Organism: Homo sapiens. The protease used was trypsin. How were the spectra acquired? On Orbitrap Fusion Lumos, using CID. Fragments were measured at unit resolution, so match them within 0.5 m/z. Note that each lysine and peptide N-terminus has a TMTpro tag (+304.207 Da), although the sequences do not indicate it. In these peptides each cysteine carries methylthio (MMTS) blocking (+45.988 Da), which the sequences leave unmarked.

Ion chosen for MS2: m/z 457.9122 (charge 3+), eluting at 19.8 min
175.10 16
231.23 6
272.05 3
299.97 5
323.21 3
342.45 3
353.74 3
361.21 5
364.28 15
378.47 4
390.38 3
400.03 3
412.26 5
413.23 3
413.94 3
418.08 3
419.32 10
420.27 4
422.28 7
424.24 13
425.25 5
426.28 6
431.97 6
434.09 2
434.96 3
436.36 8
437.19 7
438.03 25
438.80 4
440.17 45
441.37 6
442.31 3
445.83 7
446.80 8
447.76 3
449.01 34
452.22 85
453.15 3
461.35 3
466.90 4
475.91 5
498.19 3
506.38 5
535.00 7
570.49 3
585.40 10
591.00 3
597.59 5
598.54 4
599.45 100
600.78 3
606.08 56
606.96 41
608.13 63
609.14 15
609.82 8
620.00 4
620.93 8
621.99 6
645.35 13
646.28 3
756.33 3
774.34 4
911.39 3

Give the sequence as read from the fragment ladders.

For precursor m/z 457.9122 and charge 3+: neutral mass 1370.715 Da.

y series, read from the C-terminus, beginning at water plus a proton (19.018):
y1 175.10: +156.08 = R
y 361.21: +186.11 = a gap that may be W, or A + D, or E + G, or S + V (this step gives no order)
y 498.19: +136.98 = H
y 645.35: +147.16 = F
y 774.34: +128.99 = E
y 911.39: +137.05 = H
Delta (MH+ - last y): 460.33 = R with the terminal +304.21

The steps fix RHEFH[gap 186.11]R, where a mass stands for residues that they leave open.

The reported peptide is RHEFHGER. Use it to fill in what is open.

186.11 Da is GE, whose residues add up to 186.064.
Peptide mass: 1370.713 Da (calculated).

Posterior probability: 0.99
Marked peaks: 175.10 is y1; 323.21 is y5++; 361.21 is y3; 364.28 is b3++; 438.03 is b4++; 452.22 is p-H2O+++; 461.35 is b1; 498.19 is y4; 506.38 is b5++; 599.45 is b7++; 645.35 is y5; 646.28 is y5 M+1; 774.34 is y6; 911.39 is y7